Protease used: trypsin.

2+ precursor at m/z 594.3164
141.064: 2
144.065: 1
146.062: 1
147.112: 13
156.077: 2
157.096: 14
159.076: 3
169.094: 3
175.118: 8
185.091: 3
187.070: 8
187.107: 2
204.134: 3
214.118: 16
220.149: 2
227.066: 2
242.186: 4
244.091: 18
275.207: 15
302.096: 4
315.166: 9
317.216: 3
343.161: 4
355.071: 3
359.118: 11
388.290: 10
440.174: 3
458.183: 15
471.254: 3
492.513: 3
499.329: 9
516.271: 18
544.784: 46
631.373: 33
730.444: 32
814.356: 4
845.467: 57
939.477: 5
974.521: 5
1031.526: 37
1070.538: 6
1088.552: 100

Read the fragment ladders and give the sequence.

Precursor neutral mass is 1186.618 Da (m/z 594.3164, charge state 2+).

y fragments, read from the C-terminus, starting with one water and one proton (19.018):
y1 147.112: +128.094 = K
y2 275.207: +128.095 = K
y3 388.290: +113.083 = L/I
y5 631.373: +243.083 = a gap consistent with D + Q, or E + N, or G + W
y6 730.444: +99.071 = V
y7 845.467: +115.023 = D
y8 974.521: +129.054 = E
y9 1031.526: +57.005 = G
y10 1088.552: +57.026 = G
From: last y ion; to: whole peptide (MH+); difference: 99.07 = V

Take a proton (1.007) as the start and read the b series from the N-terminus:
b ion 157.096: +156.089 = a gap consistent with R, or G + V
b ion 214.118: +57.022 = G
b ion 343.161: +129.043 = E
b ion 458.183: +115.022 = D

That gives VGGEDV[243.083 Da]LKK; these steps do not settle the rest. Each L may be isoleucine.

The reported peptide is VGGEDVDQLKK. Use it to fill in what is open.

243.083 = DQ (calculated 243.086)
The whole peptide comes to 1186.619 Da, against 1186.618 measured.

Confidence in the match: almost certain
Ion assignments: 147.112 is y1; 157.096 is b2; 159.076 is int GE-CO; 187.070 is int GE; 214.118 is b3; 242.186 is int LK; 244.091 is int DQ; 275.207 is y2; 302.096 is int GED; 315.166 is a4; 343.161 is b4; 359.118 is int GGED; 388.290 is y3; 440.174 is b5-H2O; 458.183 is b5; 499.329 is y4-NH3; 516.271 is y9(2+); 544.784 is y10(2+); 631.373 is y5; 730.444 is y6; 845.467 is y7; 974.521 is y8; 1031.526 is y9; 1070.538 is y10-H2O; 1088.552 is y10